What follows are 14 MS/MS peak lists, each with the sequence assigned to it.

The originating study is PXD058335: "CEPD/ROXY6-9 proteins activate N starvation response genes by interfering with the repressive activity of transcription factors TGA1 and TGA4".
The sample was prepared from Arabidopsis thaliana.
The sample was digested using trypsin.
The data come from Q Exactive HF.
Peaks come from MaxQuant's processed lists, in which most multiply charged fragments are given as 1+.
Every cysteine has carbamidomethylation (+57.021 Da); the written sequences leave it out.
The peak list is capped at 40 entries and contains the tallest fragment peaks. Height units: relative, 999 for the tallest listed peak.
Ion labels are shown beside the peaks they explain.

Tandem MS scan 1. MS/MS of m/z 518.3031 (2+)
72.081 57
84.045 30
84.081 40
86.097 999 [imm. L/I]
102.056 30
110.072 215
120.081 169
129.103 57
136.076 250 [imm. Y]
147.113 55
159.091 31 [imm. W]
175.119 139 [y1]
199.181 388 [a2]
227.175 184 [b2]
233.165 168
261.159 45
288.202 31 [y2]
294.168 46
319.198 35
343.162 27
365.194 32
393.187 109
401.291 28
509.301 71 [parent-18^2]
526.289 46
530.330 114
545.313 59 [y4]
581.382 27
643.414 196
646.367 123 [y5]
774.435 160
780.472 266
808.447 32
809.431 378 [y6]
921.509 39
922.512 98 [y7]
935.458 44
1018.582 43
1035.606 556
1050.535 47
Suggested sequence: ILYTWAIR
Estimated confidence: very high, 99%
Mass error: +0.3 ppm
Share of listed intensity explained: 50%
Backbone bonds with an ion: 6 of 7
Organism: Arabidopsis thaliana
Measured neutral mass: 1034.592 Da

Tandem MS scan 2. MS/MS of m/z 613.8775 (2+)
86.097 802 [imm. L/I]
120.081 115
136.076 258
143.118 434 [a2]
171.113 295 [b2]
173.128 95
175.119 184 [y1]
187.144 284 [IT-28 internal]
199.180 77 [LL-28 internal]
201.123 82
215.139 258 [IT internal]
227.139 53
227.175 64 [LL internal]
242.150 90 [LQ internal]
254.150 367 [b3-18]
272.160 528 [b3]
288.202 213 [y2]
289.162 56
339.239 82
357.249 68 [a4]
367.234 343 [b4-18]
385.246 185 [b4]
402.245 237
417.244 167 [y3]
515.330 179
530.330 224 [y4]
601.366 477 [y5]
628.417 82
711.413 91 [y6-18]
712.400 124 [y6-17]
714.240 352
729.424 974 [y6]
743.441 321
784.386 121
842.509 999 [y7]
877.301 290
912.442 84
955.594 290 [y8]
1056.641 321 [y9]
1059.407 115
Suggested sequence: GITLLQALELR
Estimated confidence: very high, 99%
Mass error: +0.8 ppm
Share of listed intensity explained: 76%
Backbone bonds with an ion: 9 of 10
Measured neutral mass: 1225.740 Da

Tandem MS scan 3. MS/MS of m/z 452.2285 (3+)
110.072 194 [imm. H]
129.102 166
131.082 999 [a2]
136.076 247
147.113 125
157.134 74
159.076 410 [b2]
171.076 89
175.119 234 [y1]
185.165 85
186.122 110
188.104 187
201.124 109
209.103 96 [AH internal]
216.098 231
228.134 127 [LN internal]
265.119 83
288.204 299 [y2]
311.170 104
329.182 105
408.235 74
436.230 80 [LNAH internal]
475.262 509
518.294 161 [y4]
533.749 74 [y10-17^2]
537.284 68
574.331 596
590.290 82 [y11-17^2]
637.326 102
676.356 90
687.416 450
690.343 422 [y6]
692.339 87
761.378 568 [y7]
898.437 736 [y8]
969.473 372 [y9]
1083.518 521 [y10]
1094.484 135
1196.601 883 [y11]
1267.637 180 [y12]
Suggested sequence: SALNAHAGDTELR
Estimated confidence: very high, 99%
Mass error: -0.0 ppm
Share of listed intensity explained: 63%
Backbone bonds with an ion: 10 of 12
Measured neutral mass: 1353.664 Da

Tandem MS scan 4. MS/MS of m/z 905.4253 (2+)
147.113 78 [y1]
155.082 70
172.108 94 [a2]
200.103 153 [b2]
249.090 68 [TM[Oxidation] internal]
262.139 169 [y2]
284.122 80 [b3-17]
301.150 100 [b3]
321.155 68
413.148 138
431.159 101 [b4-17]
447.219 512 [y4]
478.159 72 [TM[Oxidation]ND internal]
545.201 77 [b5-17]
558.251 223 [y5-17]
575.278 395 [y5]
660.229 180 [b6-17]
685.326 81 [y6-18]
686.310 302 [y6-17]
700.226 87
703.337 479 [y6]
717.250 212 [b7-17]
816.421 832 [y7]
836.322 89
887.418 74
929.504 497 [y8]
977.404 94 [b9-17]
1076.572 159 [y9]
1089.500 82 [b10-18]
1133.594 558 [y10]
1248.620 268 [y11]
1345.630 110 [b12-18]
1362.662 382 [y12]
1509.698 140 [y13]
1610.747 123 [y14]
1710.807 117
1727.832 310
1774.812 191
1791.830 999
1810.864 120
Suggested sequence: QATM[Oxidation]NDGFILQQGQDK
Estimated confidence: very high, 99%
Mass error: -0.1 ppm
Share of listed intensity explained: 75%
Backbone bonds with an ion: 13 of 15
Measured neutral mass: 1808.836 Da

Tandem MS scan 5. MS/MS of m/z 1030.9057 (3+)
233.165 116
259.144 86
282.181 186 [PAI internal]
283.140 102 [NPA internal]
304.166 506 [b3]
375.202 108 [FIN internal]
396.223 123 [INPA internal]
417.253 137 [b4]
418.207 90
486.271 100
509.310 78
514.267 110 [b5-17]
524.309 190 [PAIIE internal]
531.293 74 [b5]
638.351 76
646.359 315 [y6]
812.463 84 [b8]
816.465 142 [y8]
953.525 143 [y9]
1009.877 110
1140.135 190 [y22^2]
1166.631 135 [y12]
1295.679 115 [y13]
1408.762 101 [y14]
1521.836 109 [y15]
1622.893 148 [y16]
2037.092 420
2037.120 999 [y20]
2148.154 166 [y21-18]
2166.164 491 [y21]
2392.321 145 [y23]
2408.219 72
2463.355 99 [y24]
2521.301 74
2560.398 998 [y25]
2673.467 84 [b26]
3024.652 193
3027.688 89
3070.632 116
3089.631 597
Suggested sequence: GVFINPAIIEPFGLTLIEAAAHGLPMVATK
Estimated confidence: very high, 99%
Mass error: -1.1 ppm
Share of listed intensity explained: 73%
Backbone bonds with an ion: 17 of 29
Organism: Arabidopsis thaliana
Measured neutral mass: 3089.695 Da

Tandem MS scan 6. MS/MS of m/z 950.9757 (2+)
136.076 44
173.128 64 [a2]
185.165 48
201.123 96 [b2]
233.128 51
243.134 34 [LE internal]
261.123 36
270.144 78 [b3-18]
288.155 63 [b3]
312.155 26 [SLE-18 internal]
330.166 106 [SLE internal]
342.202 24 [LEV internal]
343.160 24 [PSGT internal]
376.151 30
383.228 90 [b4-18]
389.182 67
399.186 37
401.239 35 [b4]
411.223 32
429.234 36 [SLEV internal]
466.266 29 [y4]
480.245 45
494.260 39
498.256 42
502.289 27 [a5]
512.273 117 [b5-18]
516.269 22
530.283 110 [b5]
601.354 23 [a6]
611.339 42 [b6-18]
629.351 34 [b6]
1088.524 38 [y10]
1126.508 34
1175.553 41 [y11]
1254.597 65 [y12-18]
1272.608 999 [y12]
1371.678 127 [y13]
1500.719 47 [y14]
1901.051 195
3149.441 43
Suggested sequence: SLSLEVPSGTSTFETFAK
Estimated confidence: high, 90%
Mass error: -5.1 ppm
Share of listed intensity explained: 76%
Backbone bonds with an ion: 8 of 17
Measured neutral mass: 1899.937 Da

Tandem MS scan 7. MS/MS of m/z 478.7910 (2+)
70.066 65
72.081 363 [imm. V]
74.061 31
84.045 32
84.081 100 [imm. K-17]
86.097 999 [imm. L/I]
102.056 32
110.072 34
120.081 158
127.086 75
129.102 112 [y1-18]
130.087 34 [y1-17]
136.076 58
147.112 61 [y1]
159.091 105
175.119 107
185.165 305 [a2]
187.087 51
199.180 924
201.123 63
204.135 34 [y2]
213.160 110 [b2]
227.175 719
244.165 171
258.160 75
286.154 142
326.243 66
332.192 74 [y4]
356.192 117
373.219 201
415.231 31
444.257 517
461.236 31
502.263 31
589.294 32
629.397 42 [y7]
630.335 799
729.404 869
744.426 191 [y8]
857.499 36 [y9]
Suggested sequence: VLDALLGAGK
Estimated confidence: high, 90%
Mass error: -2.9 ppm
Share of listed intensity explained: 31%
Backbone bonds with an ion: 6 of 9
Measured neutral mass: 955.567 Da

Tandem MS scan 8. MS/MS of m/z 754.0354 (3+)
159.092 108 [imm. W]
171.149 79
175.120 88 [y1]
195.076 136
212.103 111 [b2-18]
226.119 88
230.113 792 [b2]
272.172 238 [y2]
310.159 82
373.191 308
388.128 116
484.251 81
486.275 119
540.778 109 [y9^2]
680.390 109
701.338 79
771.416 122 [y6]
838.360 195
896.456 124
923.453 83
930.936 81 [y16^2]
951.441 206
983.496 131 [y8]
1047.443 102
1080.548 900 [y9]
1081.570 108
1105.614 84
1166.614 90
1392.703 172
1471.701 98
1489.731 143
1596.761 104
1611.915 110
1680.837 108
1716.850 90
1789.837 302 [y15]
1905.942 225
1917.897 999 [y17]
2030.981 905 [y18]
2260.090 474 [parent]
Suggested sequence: TQIGAGQSNWHPPDWAIEPR
Estimated confidence: high, 90%
Mass error: +1.0 ppm
Share of listed intensity explained: 62%
Backbone bonds with an ion: 9 of 19
Measured neutral mass: 2259.084 Da

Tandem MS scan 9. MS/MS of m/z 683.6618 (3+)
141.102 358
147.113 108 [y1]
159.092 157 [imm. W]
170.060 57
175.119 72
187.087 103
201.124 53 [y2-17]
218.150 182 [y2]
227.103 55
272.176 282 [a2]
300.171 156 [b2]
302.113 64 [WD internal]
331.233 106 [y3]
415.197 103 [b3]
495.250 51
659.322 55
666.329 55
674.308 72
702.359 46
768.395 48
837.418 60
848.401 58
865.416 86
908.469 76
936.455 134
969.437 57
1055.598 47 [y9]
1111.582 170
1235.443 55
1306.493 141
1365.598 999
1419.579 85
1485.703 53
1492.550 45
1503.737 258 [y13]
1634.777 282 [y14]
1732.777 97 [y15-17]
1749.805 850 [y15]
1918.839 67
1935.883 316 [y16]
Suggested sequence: IWDMSNCSHQFQALIAK
Estimated confidence: very high, 99%
Mass error: +1.3 ppm
Share of listed intensity explained: 50%
Backbone bonds with an ion: 8 of 16
Measured neutral mass: 2047.964 Da

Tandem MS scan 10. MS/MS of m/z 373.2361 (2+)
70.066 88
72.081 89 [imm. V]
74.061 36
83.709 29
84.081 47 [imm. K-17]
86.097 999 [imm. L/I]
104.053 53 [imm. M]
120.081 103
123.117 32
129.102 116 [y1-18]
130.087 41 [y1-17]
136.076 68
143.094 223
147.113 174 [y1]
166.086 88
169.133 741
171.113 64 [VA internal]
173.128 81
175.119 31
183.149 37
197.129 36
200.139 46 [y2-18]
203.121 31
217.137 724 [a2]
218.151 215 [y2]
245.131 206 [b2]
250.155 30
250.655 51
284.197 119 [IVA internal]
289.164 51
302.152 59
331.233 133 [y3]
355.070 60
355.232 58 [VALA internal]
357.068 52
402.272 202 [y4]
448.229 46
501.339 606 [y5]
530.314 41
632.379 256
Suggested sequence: MIVALAK
Estimated confidence: very high, 98%
Mass error: +1.2 ppm
Share of listed intensity explained: 63%
Backbone bonds with an ion: 5 of 6
Measured neutral mass: 744.458 Da

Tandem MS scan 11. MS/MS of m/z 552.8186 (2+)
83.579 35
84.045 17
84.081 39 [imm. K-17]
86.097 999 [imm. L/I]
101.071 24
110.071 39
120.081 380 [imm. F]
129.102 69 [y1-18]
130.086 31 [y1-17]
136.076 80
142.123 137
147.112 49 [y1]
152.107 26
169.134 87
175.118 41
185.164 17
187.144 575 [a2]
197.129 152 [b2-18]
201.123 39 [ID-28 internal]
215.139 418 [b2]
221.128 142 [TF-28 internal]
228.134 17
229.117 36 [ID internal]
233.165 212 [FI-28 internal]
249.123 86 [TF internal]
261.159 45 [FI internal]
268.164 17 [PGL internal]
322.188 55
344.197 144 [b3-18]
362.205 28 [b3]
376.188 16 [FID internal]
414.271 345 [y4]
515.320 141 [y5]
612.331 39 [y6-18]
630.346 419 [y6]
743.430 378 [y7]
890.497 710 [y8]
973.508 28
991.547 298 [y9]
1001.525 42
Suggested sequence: ITFIDTPGLK
Estimated confidence: very high, 99%
Mass error: -0.0 ppm
Share of listed intensity explained: 90%
Backbone bonds with an ion: 7 of 9
Measured neutral mass: 1103.623 Da

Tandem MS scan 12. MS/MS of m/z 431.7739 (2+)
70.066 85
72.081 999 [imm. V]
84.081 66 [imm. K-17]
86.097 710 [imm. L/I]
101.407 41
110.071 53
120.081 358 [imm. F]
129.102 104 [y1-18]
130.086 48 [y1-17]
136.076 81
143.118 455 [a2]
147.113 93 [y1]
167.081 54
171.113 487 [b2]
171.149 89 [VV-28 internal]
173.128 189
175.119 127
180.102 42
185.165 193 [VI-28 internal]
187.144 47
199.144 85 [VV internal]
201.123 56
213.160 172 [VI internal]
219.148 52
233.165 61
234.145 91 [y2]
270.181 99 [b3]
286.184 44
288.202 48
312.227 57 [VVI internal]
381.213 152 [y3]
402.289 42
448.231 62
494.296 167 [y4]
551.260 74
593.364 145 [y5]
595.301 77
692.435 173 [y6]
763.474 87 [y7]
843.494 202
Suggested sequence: VAVVIFSK
Estimated confidence: very high, 99%
Mass error: +1.0 ppm
Share of listed intensity explained: 77%
Backbone bonds with an ion: 7 of 7
Organism: Arabidopsis thaliana
Measured neutral mass: 861.533 Da

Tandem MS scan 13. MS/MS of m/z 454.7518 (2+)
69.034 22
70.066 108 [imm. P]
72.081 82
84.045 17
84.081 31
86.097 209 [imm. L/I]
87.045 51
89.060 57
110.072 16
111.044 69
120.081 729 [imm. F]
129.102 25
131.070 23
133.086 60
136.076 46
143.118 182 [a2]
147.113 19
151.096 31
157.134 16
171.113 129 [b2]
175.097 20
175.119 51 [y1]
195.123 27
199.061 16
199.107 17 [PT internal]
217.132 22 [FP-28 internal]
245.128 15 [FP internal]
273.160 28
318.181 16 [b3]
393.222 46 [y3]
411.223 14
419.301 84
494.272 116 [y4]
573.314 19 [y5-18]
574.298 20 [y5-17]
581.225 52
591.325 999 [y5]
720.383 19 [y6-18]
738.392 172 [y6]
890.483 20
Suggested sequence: GLFPTFAR
Estimated confidence: very high, 99%
Mass error: -2.8 ppm
Share of listed intensity explained: 78%
Backbone bonds with an ion: 5 of 7
Measured neutral mass: 907.489 Da

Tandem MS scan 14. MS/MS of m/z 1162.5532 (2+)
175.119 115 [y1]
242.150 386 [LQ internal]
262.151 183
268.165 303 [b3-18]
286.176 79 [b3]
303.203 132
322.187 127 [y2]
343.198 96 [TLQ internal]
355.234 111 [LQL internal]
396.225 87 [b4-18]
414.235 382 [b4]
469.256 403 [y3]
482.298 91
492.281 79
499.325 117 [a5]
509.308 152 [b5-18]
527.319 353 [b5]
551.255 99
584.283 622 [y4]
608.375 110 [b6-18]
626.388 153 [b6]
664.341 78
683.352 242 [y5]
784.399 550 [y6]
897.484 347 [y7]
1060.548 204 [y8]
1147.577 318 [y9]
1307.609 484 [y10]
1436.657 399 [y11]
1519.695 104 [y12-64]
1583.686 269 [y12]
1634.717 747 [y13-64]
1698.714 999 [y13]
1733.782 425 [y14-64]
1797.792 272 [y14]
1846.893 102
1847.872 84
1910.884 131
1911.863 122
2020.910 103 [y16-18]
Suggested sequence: ATLQLVDM[Oxidation]ECSYLTVDFFR
Estimated confidence: very high, 99%
Mass error: +2.3 ppm
Share of listed intensity explained: 89%
Backbone bonds with an ion: 16 of 18
Measured neutral mass: 2323.092 Da